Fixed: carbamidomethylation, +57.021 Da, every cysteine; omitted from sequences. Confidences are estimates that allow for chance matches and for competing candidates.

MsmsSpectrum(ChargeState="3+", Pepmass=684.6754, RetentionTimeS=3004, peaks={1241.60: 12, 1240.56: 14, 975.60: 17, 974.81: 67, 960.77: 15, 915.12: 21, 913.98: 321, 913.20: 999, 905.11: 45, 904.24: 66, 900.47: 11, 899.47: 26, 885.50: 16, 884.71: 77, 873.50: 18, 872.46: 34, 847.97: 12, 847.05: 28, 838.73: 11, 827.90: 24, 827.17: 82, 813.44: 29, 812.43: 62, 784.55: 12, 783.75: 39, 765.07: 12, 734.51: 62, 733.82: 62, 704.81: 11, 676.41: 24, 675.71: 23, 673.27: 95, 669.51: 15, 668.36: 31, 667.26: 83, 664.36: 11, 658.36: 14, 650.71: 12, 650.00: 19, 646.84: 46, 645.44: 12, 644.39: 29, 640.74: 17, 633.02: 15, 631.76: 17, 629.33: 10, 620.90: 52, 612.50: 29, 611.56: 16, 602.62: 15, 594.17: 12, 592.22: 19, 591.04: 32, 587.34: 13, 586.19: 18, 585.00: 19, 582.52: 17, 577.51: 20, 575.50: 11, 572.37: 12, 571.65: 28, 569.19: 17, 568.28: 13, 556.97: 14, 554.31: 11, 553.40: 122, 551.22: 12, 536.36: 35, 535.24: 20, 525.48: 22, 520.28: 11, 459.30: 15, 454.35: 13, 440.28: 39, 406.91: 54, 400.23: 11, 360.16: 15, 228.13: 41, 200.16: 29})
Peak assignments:
  644.39 y6
  812.43 y8
  406.91 y8^2
  899.47 y9
  783.75 y15^2
  827.17 y16^2
  884.71 y17^2
  913.20 y18^2
  646.84 y19^3
  228.13 b2
  620.90 b12^2
  847.05 b17^2
  200.16 a2
  645.44 y6 iso1
  813.44 y8 iso1
  900.47 y9 iso1
Top candidate: NLGDSVTTDHISPAGNIARN 99%
Calculated mass: 2051.0032 Da
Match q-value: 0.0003
Taxon: Homo sapiens
Precursor neutral mass: 2051.004 Da
Order not shown by the fragments: V6-I11, P13-A14, G15-I17, A18-N20

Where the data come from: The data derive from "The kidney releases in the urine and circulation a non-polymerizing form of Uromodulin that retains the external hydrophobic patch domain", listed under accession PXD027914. Source organism: Homo sapiens. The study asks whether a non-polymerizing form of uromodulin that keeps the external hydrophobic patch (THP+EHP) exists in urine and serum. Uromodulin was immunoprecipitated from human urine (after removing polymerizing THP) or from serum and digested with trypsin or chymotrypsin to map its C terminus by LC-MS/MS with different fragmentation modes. Immunoprecipitation with anti-THP+EHP antibody; urea denaturation, TCEP reduction, chloroacetamide alkylation, PNGase F deglycosylation, trypsin/LysC or chymotrypsin digestion, C18 cleanup; Orbitrap Fusion Lumos (CID or EThcD) or Exploris 480 with FAIMS. The sample: method: Orbitrap Fusion Lumos, chymotrypsin digest, CID. The proteins underwent chymotrypsin digestion. The fragments were produced by CID. Fragment m/z values are accurate only to about 0.5.